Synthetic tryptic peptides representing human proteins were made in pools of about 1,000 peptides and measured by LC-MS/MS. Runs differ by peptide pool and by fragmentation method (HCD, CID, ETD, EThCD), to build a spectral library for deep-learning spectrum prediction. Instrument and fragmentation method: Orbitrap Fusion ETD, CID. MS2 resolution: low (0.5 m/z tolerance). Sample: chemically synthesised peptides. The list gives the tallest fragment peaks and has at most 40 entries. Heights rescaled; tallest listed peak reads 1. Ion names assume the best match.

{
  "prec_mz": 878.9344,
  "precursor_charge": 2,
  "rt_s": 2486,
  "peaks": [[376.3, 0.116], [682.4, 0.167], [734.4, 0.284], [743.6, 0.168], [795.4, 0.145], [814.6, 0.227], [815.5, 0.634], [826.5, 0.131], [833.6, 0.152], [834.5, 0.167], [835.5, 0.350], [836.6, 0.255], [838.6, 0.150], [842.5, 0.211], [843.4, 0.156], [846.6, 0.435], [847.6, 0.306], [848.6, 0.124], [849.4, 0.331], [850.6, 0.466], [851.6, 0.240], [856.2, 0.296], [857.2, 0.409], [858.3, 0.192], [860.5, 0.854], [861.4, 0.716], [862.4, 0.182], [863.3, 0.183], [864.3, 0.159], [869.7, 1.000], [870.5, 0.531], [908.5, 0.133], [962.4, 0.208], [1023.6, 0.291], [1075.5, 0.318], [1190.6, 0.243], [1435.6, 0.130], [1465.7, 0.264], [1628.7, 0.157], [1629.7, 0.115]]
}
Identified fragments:
734.4: y6
849.4: y7 +D
962.4: y8 +L
1075.5: y9 +L
1190.6: y10 +D
1465.7: y12 +FQ
1628.7: y13 +Y
682.4: b5
795.4: b6 +L
908.5: b7 +L
1023.6: b8 +D
869.7: precursor-H2O++
1629.7: y13 iso1
Plausible peptides:
1. KYFQDLLDEEESLK | 99%
Precursor mass error: -1.4 ppm
Share of listed intensity explained: 32%
Bond coverage: 7 of 13